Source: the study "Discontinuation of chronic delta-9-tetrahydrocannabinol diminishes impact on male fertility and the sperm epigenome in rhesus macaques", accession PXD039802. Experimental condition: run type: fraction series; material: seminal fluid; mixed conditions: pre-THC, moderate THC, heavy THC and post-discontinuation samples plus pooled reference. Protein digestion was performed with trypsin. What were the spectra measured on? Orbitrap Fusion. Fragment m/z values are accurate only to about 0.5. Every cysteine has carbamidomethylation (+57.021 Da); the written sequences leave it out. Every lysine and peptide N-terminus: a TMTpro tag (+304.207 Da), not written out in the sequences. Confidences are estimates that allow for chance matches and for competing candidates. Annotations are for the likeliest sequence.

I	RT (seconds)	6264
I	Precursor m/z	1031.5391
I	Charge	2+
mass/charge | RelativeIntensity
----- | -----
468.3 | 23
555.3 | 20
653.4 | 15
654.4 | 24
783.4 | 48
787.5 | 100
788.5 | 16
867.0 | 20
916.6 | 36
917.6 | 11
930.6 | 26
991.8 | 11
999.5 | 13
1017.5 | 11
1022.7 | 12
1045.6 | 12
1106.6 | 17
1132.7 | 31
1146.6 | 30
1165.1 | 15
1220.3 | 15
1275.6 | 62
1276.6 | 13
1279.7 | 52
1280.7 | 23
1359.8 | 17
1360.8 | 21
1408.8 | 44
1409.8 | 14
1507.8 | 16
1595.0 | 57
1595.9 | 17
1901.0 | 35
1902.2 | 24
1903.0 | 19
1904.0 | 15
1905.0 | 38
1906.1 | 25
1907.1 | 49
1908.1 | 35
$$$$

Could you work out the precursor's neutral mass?
2061.064 Da, obtained as 2 × (m/z − 1.00728).

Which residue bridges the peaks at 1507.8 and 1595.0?
The interval measures 87.2 and matches serine (S), residue mass 87.0.

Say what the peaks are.
787.5 y7+, 916.6 y8+, 1045.6 y9+, 1132.7 y10+, 1279.7 y11+, 1408.8 y12+, 1507.8 y13+, 1595.0 y14+, 468.3 b1+, 555.3 b2+, 654.4 b3+, 783.4 b4+, 930.6 b5+, 1017.5 b6+, 1146.6 b7+, 1275.6 b8+, 999.5 b6-H2O+, 1022.7 precursor-H2O++, 788.5 y7+ isotope, 917.6 y8+ isotope, 1276.6 b8+ isotope, 1280.7 y11+ isotope, 1409.8 y12+ isotope, 1595.9 y14+ isotope

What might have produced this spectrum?
YSVEFSEEPFGVIVR (confidence 90%)

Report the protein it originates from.
Lysosomal alpha-glucosidase (GAA, F7AD90), residues 209 to 223; number of other genes with the same peptide: 1.

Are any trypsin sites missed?
It has none.

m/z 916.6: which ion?
m/z 916.6 is due to y8+, that is, the last 8 residues (EPFGVIVR), charge 1+.